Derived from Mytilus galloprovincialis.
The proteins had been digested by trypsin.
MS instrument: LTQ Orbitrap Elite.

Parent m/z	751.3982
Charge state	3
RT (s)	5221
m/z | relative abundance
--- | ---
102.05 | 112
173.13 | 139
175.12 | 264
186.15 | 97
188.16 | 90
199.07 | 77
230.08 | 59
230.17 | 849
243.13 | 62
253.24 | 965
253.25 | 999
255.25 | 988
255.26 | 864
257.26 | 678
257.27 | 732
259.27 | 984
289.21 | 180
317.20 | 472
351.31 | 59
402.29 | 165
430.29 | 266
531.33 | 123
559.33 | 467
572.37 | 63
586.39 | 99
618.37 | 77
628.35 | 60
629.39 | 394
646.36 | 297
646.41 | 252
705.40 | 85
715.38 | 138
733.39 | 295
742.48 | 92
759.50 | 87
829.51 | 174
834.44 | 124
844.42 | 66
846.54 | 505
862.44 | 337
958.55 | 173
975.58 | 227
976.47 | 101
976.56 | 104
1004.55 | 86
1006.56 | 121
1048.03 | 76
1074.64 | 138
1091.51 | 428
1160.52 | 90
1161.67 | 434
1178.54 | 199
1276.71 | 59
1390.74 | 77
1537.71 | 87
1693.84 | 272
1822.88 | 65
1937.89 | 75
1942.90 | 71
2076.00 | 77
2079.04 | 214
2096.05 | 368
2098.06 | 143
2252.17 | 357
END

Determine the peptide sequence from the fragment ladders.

The neutral mass of the precursor (m/z 751.3982, 3+) is 2251.173 Da.

Reading from the C-terminal end, the y series starts at water plus a proton (19.018):
y1 175.12: +156.10 = R
y ion 759.50: +584.38 = a stretch that the mass alone does not identify
y ion 846.54: +87.04 = S
y ion 975.58: +129.04 = E
y ion 1074.64: +99.06 = V
y ion 1276.71: +202.07 = a mass that would fit A + M, or D + S
y ion 1390.74: +114.03 = N
y ion 1693.84: +303.10 = a stretch that the mass alone does not identify
y ion 1822.88: +129.04 = E
The gap from the last y ion to the whole peptide (MH+) is 429.30, which corresponds to a stretch that the mass alone does not identify

b ions in order from the N-terminus, measured from a proton (1.007):
b1 317.20: +316.19 = S with the terminal +229.16
b2 430.29: +113.09 = L/I
b3 559.33: +129.04 = E
b4 646.36: +87.03 = S
b5 733.39: +87.03 = S
b6 862.44: +129.05 = E
b7 976.47: +114.03 = N
b8 1091.51: +115.04 = D
b9 1178.54: +87.03 = S

Putting the steps together: (tmt)-SLESSENDSVES[584.38 Da]R. This is not a full sequence. Read L as L or I.

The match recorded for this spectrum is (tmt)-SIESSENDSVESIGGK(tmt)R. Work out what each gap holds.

IGGK(tmt) weighs 584.385, for the gap of 584.38.
Whole peptide: calculated 2251.170 Da, measured 2251.173.

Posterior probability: 99%
Fragment ions:
| m/z | ion |
|---|---|
| 175.12 | y1 |
| 759.50 | y5 |
| 846.54 | y6 |
| 975.58 | y7 |
| 1074.64 | y8 |
| 1276.71 | y10 |
| 1390.74 | y11 |
| 1693.84 | y14 |
| 1822.88 | y15 |
| 317.20 | b1 |
| 430.29 | b2 |
| 559.33 | b3 |
| 646.36 | b4 |
| 733.39 | b5 |
| 862.44 | b6 |
| 976.47 | b7 |
| 1091.51 | b8 |
| 1178.54 | b9 |
| 572.37 | y3-NH3 |
| 629.39 | y4-NH3 |
| 742.48 | y5-NH3 |
| 829.51 | y6-NH3 |
| 958.55 | y7-NH3 |
| 628.35 | b4-H2O |
| 715.38 | b5-H2O |
| 844.42 | b6-H2O |
| 1160.52 | b9-H2O |
| 289.21 | a1 |
| 402.29 | a2 |
| 531.33 | a3 |
| 618.37 | a4 |
| 705.40 | a5 |
| 834.44 | a6 |
| 2252.17 | prec |
| 230.08 | int. ND |
| 243.13 | int. IE |
| 102.05 | immonium E |
| 230.17 | tag ion |